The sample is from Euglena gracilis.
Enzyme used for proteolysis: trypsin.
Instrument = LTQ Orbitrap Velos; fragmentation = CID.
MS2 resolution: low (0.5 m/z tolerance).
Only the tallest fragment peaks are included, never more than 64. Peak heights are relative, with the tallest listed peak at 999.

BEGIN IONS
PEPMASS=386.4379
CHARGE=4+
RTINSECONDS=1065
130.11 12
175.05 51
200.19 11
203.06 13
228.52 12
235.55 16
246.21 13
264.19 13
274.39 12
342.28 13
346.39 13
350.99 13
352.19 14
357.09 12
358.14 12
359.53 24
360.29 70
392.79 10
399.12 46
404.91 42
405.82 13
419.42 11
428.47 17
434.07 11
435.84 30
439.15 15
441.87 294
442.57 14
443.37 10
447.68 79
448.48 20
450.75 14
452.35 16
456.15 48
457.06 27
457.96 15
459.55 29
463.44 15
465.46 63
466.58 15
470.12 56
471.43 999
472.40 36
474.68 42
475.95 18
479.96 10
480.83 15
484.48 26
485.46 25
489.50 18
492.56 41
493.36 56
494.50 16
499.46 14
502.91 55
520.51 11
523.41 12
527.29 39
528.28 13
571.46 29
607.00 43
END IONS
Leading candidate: MAQAHGYGSIASH(+57.02)R
Match probability: 70%
Not ruled out: n/a
Peak assignments:
456.15: y3
527.29: y4
502.91: y9++
571.46: y10++
607.00: y11++
471.43: y13+++
441.87: y12-H2O+++ or y12-NH3+++
528.28: y4 13C